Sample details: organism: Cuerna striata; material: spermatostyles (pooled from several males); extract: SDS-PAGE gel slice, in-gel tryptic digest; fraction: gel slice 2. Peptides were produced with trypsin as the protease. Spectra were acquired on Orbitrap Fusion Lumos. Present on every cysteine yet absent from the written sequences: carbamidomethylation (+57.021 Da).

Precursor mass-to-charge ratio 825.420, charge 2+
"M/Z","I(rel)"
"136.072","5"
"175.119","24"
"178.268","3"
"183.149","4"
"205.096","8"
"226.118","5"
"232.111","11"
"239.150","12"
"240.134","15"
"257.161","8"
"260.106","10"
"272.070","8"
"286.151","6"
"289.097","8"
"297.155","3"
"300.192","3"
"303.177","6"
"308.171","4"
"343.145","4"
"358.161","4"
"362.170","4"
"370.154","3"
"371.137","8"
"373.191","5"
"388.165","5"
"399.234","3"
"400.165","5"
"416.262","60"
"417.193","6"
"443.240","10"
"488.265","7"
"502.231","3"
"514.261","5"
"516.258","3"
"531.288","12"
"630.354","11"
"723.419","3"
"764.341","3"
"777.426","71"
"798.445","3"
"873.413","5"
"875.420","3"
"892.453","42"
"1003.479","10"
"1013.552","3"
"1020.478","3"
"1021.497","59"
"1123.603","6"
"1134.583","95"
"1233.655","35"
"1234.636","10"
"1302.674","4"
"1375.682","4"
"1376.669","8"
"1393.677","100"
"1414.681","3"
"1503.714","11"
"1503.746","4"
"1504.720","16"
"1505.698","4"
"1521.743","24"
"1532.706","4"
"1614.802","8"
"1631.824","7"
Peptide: KQCVLEDFVDLQR 99%
Theoretical neutral mass: 1648.8243 Da
Matched intensity: 85%
Neutral mass: 1648.825 Da
Ions assigned: {"175.12": "y1", "303.18": "y2", "416.26": "y3", "531.29": "y4", "630.35": "y5", "777.43": "y6", "892.45": "y7", "1021.50": "y8", "1134.58": "y9", "1233.66": "y10", "1393.68": "y11", "1521.74": "y12", "257.16": "b2", "417.19": "b3", "516.26": "b4", "873.41": "b7", "1020.48": "b8", "286.15": "y2-NH3", "399.23": "y3-NH3", "514.26": "y4-NH3", "875.42": "y7-NH3", "1003.48": "y8-H2O", "1375.68": "y11-H2O", "1376.67": "y11-NH3", "1503.71": "y12-H2O", "1504.72": "y12-NH3", "239.15": "b2-H2O", "240.13": "b2-NH3", "400.17": "b3-NH3", "502.23": "b8-NH3++", "488.27": "a4", "232.11": "internal CV-CO", "260.11": "internal CV", "289.10": "internal QC", "358.16": "internal LED", "362.17": "internal DFV", "373.19": "internal CVL", "388.17": "internal QCV"}